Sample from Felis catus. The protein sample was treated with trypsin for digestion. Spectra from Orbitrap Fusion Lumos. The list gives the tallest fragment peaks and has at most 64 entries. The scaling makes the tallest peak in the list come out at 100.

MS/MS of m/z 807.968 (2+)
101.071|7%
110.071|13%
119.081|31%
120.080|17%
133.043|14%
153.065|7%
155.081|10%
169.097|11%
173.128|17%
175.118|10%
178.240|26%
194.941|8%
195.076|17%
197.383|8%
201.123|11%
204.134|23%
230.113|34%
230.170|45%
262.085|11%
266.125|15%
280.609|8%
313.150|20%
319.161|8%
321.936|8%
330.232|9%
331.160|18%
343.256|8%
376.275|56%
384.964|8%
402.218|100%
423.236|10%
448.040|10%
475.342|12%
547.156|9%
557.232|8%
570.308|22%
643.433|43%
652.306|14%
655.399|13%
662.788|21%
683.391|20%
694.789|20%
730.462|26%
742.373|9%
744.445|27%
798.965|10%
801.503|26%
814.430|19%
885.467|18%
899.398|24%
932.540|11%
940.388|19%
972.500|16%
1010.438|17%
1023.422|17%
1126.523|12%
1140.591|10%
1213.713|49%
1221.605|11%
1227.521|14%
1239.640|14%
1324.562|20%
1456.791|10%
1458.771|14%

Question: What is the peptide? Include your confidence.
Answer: (tmt)-GDPALMASPAVK(tmt)
Conf.: 99%

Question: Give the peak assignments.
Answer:
m/z 402.218: b2
m/z 376.275: y1
m/z 1213.713: y10
m/z 230.170: whole tag
m/z 643.433: y4
m/z 730.462: y5
m/z 801.503: y6
m/z 570.308: b4
m/z 683.391: b5
m/z 814.430: b6
m/z 885.467: b7
m/z 972.500: b8
m/z 655.399: a5
m/z 475.342: y2
m/z 932.540: y7
m/z 798.965: parent-H2O++
m/z 1140.591: b10

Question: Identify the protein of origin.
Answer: NAD(P)H-hydrate epimerase (NAXE, A0ABI7X533), residues 47 to 58.